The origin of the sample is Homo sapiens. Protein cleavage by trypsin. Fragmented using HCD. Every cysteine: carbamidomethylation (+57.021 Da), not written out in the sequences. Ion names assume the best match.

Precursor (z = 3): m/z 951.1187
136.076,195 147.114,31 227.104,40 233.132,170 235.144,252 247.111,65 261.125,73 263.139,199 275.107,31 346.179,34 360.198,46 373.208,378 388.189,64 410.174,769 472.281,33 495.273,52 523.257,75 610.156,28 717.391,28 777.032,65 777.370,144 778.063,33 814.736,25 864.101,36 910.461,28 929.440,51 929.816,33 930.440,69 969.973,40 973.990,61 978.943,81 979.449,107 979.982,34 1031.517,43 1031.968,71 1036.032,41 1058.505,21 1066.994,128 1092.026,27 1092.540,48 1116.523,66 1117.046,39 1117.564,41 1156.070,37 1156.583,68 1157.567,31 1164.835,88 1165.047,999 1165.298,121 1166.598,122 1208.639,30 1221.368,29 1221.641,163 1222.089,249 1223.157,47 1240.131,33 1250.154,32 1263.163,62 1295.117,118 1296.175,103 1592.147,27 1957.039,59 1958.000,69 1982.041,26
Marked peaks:
147.114,y1 +K
373.208,y3 +PE
472.281,y4 +V
717.391,y7 +GST
1066.994,y18²⁺
1116.523,y19²⁺ +V
1165.047,y20²⁺ +P
1295.117,y22²⁺ +M[+15.9949]L
263.139,b2 +YV
410.174,b3 +M[+15.9949]
523.257,b4 +L
346.179,b3-CH4SO
235.144,a2
227.104,int. PE
233.132,int. M[+15.9949]L-CO
247.111,int. VM[+15.9949]
261.125,int. M[+15.9949]L
360.198,int. VM[+15.9949]L
136.076,imm(Y)
Top hit: YVM[+15.9949]LPVADQDQCIRHYEGSTVPEK (prob. 90%)
Elemental formula: C123H191N33O41S2 | Error: +0.9 ppm | Protein match: Haptoglobin (HP, P00738) | Residues: 298-321 | Protein's organism: Homo sapiens | Neutral mass: 2850.334 Da | Order taken from the database: Y1-V2, A7-E17, G18-T20, P22-E23